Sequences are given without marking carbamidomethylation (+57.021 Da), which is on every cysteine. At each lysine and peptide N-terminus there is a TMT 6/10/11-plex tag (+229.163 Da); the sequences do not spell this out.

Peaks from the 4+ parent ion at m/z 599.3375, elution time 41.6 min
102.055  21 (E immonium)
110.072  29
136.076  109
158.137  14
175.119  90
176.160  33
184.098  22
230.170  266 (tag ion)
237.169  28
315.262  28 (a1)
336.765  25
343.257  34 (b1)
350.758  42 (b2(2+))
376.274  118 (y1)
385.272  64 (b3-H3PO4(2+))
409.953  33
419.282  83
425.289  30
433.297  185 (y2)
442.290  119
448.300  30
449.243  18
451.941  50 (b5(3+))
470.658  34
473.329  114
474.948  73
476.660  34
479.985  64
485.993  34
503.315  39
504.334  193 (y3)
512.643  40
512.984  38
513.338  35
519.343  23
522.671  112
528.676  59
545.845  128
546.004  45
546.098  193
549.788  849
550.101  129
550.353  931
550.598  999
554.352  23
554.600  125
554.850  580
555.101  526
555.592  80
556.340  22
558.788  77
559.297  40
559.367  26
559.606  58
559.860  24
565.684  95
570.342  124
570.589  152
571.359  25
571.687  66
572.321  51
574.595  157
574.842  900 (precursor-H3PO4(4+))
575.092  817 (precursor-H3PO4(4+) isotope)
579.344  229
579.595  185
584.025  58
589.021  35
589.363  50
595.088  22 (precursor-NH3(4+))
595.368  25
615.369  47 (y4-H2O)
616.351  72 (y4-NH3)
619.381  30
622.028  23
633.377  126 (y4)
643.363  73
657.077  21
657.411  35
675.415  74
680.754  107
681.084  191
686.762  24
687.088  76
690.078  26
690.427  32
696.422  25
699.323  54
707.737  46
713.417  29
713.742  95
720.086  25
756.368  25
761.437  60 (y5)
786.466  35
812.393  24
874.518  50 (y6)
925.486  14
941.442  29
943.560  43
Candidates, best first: {"LKS[Phospho]KES[Phospho]LQEAGK": "secure"}
Modified residues: phosphorylation on S3 and phosphorylation on S6; Formula: C88[13C]16H182N20[15N]4O34P2; Precursor error: +2.7 ppm; Cleavages seen: 9 of 11; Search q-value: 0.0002; Measured neutral mass: 2393.321 Da; Order taken from the database: S3-E5

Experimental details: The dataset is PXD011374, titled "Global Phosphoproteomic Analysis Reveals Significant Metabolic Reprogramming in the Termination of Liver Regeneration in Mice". Organism: Mus musculus. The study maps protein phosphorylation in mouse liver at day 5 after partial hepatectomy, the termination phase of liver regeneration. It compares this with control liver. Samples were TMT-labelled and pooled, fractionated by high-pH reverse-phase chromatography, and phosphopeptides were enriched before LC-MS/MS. Sample conditions: material: liver; extract: phosphopeptides (IMAC enrichment). Peptides were produced with trypsin as the protease. How were the spectra acquired? On Q Exactive Plus, using HCD.